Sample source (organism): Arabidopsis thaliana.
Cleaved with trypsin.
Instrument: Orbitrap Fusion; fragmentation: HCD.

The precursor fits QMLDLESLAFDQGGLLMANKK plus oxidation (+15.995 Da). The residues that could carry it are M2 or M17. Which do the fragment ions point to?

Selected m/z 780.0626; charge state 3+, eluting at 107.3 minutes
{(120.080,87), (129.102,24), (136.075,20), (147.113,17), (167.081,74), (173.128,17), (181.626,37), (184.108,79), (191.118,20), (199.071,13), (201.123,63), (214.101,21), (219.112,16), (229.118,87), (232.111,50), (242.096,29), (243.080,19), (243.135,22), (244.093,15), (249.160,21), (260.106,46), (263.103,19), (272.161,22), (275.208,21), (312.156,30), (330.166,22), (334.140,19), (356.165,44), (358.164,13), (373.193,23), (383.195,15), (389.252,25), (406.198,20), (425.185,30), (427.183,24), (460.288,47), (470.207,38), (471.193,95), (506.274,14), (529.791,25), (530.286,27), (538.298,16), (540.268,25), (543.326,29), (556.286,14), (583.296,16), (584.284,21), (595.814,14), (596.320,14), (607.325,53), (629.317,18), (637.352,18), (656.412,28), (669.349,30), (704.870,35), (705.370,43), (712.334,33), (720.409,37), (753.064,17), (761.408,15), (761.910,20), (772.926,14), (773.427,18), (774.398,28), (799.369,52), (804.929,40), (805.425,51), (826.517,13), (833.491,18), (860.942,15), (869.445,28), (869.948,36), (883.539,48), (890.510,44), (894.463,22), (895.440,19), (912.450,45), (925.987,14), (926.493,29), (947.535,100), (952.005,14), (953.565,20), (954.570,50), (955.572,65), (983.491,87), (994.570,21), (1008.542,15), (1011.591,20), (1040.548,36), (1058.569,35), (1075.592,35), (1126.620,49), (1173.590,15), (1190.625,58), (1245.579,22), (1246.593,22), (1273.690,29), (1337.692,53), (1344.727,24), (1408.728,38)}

The assignment to M17 agrees with y5 at 607.325, y9 at 947.535 and y11 at 1190.625, while the assignment to M2 does not. The peptide is QMLDLESLAFDQGGLLM[Oxidation]ANKK; the site is M17.

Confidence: 99%
Peak annotations:
ion	m/z
y9	947.535
b4-17	471.193
imm(F)	120.080
internal-LD	229.118
internal-SL	201.123
y11	1190.625
y5	607.325
y12	1337.692
b7-18	799.369
y15^2+ isotope	805.425
a2	232.111
y11-64	1126.620
y9-64	883.539
y4	460.288
b2	260.106
b8-18	912.450
b3-17	356.165
y8	890.510
y13^2+ isotope	705.370
y15^2+	804.929
y13	1408.728
b4-18	470.207
y6	720.409
y16^2+ isotope	869.948
y13^2+	704.870
y10-17	1058.569
y10	1075.592
b6-18	712.334
y12^2+	669.349
internal-LES-18	312.156
y5-64	543.326
b2-18	242.096
y17^2+ isotope	926.493
y12-64	1273.690
y6-64	656.412
y16^2+	869.445
y10-17^2+	529.791
y3	389.252
y13-64	1344.727
y1-18	129.102
b3	373.193
internal-LE	243.135
internal-LES	330.166
b11-18	1245.579
internal-SLA	272.161
y2	275.208
internal-AF-28	191.118
y14^2+ isotope	761.910
y10-64	1011.591
internal-AFD	334.140
internal-FD	263.103
b2-17	243.080
y12-64^2+	637.352
y15-64^2+ isotope	773.427
y7	833.491
y1	147.113
internal-SL-28	173.128
internal-AF	219.112
b5-18	583.296
y10^2+	538.298
y16-17^2+	860.942
internal-DQ	244.093
y11-17	1173.590
y14^2+	761.408
y17^2+	925.987
y15-64^2+	772.926
y11^2+ isotope	596.320
y11^2+	595.814
internal-DLE	358.164
y8-64	826.517